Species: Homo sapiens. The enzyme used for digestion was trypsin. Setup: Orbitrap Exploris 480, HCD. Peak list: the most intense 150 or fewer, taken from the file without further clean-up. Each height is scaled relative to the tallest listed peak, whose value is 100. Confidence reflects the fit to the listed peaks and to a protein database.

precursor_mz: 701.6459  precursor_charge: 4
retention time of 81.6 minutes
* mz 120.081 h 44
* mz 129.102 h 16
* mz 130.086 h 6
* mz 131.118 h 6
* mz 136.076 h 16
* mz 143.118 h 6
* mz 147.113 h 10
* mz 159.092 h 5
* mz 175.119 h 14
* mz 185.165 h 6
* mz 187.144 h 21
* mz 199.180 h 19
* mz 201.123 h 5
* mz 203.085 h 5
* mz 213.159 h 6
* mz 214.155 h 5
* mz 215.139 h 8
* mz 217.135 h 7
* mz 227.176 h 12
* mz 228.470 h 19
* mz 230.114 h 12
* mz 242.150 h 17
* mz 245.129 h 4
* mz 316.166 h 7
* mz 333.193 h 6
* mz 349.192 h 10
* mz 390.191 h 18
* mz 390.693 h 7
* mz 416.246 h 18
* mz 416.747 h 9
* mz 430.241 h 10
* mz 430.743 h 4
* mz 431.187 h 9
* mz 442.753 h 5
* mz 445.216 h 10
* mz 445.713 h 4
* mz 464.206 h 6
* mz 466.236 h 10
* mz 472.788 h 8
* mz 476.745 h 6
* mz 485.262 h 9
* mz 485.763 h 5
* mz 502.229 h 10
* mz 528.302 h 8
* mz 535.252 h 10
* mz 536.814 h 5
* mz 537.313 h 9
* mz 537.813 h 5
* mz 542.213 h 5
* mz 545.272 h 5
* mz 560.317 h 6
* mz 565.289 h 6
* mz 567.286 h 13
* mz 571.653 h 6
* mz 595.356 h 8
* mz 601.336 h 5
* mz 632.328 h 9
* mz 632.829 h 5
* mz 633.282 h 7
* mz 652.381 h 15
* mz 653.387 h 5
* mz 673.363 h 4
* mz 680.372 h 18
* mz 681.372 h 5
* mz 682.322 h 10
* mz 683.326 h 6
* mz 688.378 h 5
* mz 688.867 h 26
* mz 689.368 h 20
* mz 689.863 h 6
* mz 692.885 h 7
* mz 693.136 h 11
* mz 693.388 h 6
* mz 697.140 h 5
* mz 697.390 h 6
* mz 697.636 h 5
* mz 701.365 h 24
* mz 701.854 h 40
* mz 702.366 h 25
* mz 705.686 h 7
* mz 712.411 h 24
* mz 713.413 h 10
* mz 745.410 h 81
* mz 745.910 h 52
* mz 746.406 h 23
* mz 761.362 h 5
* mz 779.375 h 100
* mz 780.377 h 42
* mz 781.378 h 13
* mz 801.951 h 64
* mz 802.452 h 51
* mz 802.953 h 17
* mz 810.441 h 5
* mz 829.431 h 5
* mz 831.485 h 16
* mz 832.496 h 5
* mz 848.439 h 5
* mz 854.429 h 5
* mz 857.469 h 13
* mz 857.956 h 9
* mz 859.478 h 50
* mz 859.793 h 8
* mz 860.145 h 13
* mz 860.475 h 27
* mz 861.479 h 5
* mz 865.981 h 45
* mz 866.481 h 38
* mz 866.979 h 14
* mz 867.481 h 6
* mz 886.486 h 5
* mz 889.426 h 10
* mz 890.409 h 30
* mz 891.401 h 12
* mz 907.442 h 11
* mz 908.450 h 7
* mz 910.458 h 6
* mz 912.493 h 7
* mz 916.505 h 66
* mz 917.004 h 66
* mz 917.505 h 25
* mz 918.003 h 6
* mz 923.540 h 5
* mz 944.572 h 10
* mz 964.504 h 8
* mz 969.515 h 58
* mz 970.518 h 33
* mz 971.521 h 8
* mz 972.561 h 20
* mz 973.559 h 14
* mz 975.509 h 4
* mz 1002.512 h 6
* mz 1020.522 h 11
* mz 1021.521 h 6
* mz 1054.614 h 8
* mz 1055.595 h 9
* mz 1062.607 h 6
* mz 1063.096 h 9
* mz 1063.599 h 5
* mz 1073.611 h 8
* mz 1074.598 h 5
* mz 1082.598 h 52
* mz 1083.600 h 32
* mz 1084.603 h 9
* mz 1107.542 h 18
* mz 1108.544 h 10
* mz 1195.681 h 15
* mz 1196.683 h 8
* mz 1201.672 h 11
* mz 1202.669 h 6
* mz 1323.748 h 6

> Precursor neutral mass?
Mass (neutral) 2802.554 Da, computed as (m/z − 1.00728) × 4.

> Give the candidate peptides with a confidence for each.
IISRGANFLTQILLRPGASDLTGSFR 0.99

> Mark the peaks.
120.081	Imm-F
175.119	y1
187.144	int(LT-CO)
199.180	a2
201.123	int(IS)
214.155	int(QI-CO)
215.139	int(LT)
227.176	b2
230.114	int(TQ)
242.150	int(QI)
430.241	b8(2+)
430.743	b8(2+) 13C
466.236	y4
528.302	b10-H2O(2+)
537.313	b10(2+)
537.813	b10(2+) 13C
545.272	y11-H2O(2+)
567.286	y5
601.336	b11(2+)
632.328	y12(2+)
632.829	y12(2+) 13C
680.372	y6
681.372	y6 13C
688.867	y13(2+)
689.368	y13(2+) 13C
689.863	y13(2+) 13C2
697.140	parent-H2O(4+)
697.390	parent-NH3(4+)
697.636	parent-NH3(4+) 13C
712.411	b7
713.413	b7 13C
745.410	y14(2+)
745.910	y14(2+) 13C
746.406	y14(2+) 13C2
801.951	y15(2+)
802.452	y15(2+) 13C
802.953	y15(2+) 13C2
831.485	a8
857.469	y16-NH3(2+)
859.478	b8
860.475	b8 13C
861.479	b8 13C2
865.981	y16(2+)
866.481	y16(2+) 13C
866.979	y16(2+) 13C2
867.481	y16(2+) 13C3
916.505	y17(2+)
917.004	y17(2+) 13C
917.505	y17(2+) 13C2
918.003	y17(2+) 13C3
944.572	a9
972.561	b9
973.559	b9 13C
1055.595	b10-H2O
1062.607	b20(2+)
1073.611	b10
1107.542	y11
1108.544	y11 13C
1201.672	b11
1202.669	b11 13C
Looks chimeric with: KGPNVVGPYGLLQPFADAMK (3+), giving y1 147.113, y3 349.192, y5 535.252, b6 595.356, b7 652.381, y6 682.322, y7 779.375, b9 912.493, b10 969.515, y9 1020.522, b11 1082.598, b12 1195.681, b13 1323.748